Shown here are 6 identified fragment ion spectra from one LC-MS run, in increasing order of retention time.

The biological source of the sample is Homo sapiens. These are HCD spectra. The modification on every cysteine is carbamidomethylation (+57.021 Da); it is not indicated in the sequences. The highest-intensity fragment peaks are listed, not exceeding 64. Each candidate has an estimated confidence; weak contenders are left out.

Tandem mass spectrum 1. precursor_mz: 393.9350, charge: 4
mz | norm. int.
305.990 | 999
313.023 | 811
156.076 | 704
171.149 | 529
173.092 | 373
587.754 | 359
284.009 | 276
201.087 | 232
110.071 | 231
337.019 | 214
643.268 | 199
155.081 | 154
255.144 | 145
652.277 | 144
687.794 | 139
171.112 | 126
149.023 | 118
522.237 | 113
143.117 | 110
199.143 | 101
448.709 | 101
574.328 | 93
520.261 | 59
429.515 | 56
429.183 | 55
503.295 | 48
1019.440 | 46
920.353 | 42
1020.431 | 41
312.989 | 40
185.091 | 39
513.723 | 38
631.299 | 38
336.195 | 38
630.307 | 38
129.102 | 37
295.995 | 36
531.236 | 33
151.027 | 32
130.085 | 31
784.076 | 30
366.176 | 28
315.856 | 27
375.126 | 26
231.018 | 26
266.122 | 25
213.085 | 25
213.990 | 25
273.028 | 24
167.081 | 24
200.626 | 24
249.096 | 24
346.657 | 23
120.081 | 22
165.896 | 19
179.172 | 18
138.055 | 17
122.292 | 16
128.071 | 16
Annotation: 156.076 -> y1, 255.144 -> y2, 520.261 -> y4, 522.237 -> y8²⁺, 587.754 -> y9²⁺, 652.277 -> y10²⁺, 687.794 -> y11²⁺, 199.143 -> b2, 366.176 -> y3-NH3, 631.299 -> y5-NH3, 448.709 -> y7-H2O²⁺, 513.723 -> y8-NH3²⁺, 643.268 -> y10-H2O²⁺, 171.149 -> a2, 110.071 -> immonium H
Top candidate: VVAEMEEHQHQVH
Certainty: confident
Formula: C66H101N21O22S
Theoretical neutral mass: 1571.7151 Da
Cleavages seen: 7 of 12
Source protein: Glucocorticoid modulatory element-binding protein 1 (GMEB1, Q9Y692)

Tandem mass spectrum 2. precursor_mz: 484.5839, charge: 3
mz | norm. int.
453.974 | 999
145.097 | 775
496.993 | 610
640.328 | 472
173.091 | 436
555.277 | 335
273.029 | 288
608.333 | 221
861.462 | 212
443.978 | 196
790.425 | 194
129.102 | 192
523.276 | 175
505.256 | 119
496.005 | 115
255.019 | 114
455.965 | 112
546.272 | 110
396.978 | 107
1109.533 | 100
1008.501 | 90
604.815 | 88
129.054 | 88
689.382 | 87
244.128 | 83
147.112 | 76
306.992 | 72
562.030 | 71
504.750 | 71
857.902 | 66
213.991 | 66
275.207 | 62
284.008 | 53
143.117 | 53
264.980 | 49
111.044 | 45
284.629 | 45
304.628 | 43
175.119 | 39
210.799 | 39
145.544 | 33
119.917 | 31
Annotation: 147.112 -> y1, 275.207 -> y2, 689.382 -> y6, 790.425 -> y7, 861.462 -> y8, 1008.501 -> y9, 504.750 -> y9²⁺, 1109.533 -> y10, 555.277 -> y10²⁺, 604.815 -> y11²⁺, 640.328 -> y12²⁺, 173.091 -> b2, 244.128 -> b3, 129.102 -> y1-H2O, 523.276 -> y10-CH4SO²⁺, 546.272 -> y10-H2O²⁺, 608.333 -> y12-CH4SO²⁺, 145.097 -> a2
Top candidate: TAAVTM(ox)ATEEGVKK
Certainty: confident
Formula: C60H106N16O23S
Theoretical neutral mass: 1450.7337 Da
Cleavages seen: 9 of 13
Source protein: Glucocorticoid modulatory element-binding protein 1 (GMEB1, Q9Y692)

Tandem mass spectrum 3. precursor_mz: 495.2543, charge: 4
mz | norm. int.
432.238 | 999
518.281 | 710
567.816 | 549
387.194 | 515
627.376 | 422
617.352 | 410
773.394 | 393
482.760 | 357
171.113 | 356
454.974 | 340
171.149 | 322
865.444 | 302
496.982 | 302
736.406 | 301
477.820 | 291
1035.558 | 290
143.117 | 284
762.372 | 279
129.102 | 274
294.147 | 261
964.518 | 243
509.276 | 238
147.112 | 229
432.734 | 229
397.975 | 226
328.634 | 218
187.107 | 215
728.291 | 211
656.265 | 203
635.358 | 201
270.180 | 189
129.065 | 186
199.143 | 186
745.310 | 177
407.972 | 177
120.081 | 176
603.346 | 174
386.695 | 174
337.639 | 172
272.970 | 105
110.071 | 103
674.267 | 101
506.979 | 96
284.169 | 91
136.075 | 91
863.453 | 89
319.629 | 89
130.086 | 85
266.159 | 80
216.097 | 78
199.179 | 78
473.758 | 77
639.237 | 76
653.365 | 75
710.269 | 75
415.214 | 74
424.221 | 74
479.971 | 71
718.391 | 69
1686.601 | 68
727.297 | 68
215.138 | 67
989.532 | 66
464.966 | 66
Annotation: 147.112 -> y1, 284.169 -> y2, 635.358 -> y5, 736.406 -> y6, 865.444 -> y7, 964.518 -> y8, 482.760 -> y8²⁺, 1035.558 -> y9, 518.281 -> y9²⁺, 567.816 -> y10²⁺, 617.352 -> y11²⁺, 129.065 -> b2, 216.097 -> b3, 674.267 -> b7, 745.310 -> b8, 129.102 -> y1-H2O, 130.086 -> y1-NH3, 266.159 -> y2-H2O, 718.391 -> y6-H2O, 424.221 -> y7-H2O²⁺, 473.758 -> y8-H2O²⁺, 509.276 -> y9-H2O²⁺, 656.265 -> b7-H2O, 727.297 -> b8-H2O, 728.291 -> b8-NH3, 270.180 -> internal AVV, 110.071 -> immonium H
Top candidate: AGSENNTAVVAVETHTIHK
Certainty: confident
Formula: C83H136N26O30
Theoretical neutral mass: 1976.9916 Da
Cleavages seen: 12 of 18
Source protein: Glucocorticoid modulatory element-binding protein 1 (GMEB1, Q9Y692)

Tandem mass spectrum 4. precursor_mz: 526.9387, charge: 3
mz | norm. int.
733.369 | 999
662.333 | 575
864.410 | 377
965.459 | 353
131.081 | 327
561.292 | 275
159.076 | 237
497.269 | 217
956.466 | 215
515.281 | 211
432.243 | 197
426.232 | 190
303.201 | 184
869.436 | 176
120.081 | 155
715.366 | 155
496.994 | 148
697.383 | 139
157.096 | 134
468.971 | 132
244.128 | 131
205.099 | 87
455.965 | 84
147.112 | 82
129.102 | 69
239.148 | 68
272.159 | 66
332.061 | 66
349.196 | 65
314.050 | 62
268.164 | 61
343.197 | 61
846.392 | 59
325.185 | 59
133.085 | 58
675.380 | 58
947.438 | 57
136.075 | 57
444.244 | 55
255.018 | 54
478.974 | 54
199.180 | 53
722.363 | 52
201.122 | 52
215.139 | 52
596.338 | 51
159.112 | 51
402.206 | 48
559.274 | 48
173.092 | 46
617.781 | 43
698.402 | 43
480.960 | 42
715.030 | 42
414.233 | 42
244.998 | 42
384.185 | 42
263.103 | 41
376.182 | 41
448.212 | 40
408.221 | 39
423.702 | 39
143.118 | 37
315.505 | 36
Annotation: 147.112 -> y1, 303.201 -> y3, 432.243 -> y4, 662.333 -> y6, 733.369 -> y7, 864.410 -> y8, 965.459 -> y9, 159.076 -> b2, 272.159 -> b3, 444.244 -> b5, 515.281 -> b6, 129.102 -> y1-H2O, 414.233 -> y4-H2O, 715.366 -> y7-H2O, 846.392 -> y8-H2O, 423.702 -> y8-H2O²⁺, 947.438 -> y9-H2O, 559.274 -> y11-H2O²⁺, 426.232 -> b5-H2O, 497.269 -> b6-H2O, 596.338 -> b7-H2O, 697.383 -> b8-H2O, 131.081 -> a2, 157.096 -> internal GV, 173.092 -> internal TA, 201.122 -> internal VT, 215.139 -> internal LT, 244.128 -> internal TAA, 343.197 -> internal TAAV
Top candidate: SALTAAVTMATEEGVK
Certainty: confident
Formula: C66H115N17O25S
Theoretical neutral mass: 1577.7971 Da
Cleavages seen: 11 of 15
Source protein: Glucocorticoid modulatory element-binding protein 1 (GMEB1, Q9Y692)

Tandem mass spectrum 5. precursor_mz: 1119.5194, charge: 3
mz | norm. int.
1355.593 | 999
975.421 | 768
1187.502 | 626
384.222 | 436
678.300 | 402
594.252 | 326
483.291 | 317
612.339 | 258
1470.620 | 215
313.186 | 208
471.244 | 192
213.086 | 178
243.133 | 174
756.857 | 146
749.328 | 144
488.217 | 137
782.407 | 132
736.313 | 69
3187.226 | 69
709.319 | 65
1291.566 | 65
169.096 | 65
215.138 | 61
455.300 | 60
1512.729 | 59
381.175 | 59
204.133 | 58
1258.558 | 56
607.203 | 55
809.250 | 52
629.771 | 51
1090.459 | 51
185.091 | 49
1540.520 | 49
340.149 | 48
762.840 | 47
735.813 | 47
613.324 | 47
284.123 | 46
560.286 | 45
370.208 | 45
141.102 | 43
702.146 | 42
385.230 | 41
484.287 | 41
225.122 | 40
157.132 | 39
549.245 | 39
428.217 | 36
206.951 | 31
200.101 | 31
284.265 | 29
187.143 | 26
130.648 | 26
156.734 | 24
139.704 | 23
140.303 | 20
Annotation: 204.133 -> y2, 549.245 -> y5, 678.300 -> y6, 749.328 -> y7, 975.421 -> y9, 488.217 -> y9²⁺, 1090.459 -> y10, 1187.502 -> y11, 594.252 -> y11²⁺, 1258.558 -> y12, 629.771 -> y12²⁺, 1355.593 -> y13, 1470.620 -> y14, 735.813 -> y14²⁺, 313.186 -> b3, 384.222 -> b4, 483.291 -> b5, 612.339 -> b6, 782.407 -> b8-H2O, 1512.729 -> b15-H2O, 157.132 -> a2, 455.300 -> a5, 141.102 -> internal PA-CO, 169.096 -> internal PA, 185.091 -> internal DP-CO, 187.143 -> internal TI-CO, 200.101 -> internal QA, 213.086 -> internal DP, 215.138 -> internal TI, 225.122 -> internal IE-H2O, 243.133 -> internal IE, 284.123 -> internal DPA, 381.175 -> internal DPAP, 471.244 -> internal IEID, 736.313 -> y14²⁺ iso1
Top candidate: AIQAVESTSEDGQTIIEIDPAPDPEAEDTEGK picked at isotope +1
Certainty: fairly confident
Formula: C140H223N35O60
Theoretical neutral mass: 3354.5474 Da
Cleavages seen: 14 of 31
Source protein: Glucocorticoid modulatory element-binding protein 1 (GMEB1, Q9Y692)

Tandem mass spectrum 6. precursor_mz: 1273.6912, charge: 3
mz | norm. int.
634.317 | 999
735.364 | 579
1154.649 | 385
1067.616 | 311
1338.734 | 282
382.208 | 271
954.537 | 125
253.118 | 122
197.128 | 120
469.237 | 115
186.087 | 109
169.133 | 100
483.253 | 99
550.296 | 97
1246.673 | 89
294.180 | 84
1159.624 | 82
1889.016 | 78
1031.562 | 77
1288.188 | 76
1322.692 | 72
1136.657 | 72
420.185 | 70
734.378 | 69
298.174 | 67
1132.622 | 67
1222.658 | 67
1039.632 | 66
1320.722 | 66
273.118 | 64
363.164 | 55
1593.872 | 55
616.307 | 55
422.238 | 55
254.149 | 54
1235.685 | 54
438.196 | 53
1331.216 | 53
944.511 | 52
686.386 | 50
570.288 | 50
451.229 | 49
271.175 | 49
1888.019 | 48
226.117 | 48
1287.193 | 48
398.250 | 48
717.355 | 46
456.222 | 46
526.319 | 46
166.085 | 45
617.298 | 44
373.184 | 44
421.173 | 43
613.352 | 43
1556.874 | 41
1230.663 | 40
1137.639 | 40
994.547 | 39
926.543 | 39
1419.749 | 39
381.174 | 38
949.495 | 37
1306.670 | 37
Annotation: 166.085 -> y1, 253.118 -> y2, 381.174 -> y3, 438.196 -> y4, 634.317 -> y6, 735.364 -> y7, 949.495 -> y9, 1159.624 -> y11, 1246.673 -> y12, 398.250 -> b3, 954.537 -> b9, 1067.616 -> b10, 1154.649 -> b11, 1338.734 -> b13, 1888.019 -> b18, 944.511 -> b18²⁺, 1230.663 -> b23²⁺, 1287.193 -> b24²⁺, 363.164 -> y3-H2O, 420.185 -> y4-H2O, 421.173 -> y4-NH3, 616.307 -> y6-H2O, 717.355 -> y7-H2O, 1320.722 -> b13-H2O, 926.543 -> a9, 169.133 -> internal PV-CO, 186.087 -> internal GQ, 197.128 -> internal PV, 226.117 -> internal QP, 254.149 -> internal PVG, 273.118 -> internal GQS, 294.180 -> internal PPV, 298.174 -> internal LSP, 373.184 -> internal PQF, 382.208 -> internal PVGQ, 422.238 -> internal PPVQ, 469.237 -> internal PVGQS, 526.319 -> internal PITIT, 550.296 -> internal PPVQQ, 686.386 -> internal PQFTVI, 1889.016 -> b18 iso1
Top candidate: LQRPASTTVLSPSPPVQQPQFTVISPITITPVGQSF
Certainty: fairly confident
Formula: C174H280N44O52
Theoretical neutral mass: 3818.0618 Da
Cleavages seen: 16 of 35
Source protein: Glucocorticoid modulatory element-binding protein 1 (GMEB1, Q9Y692)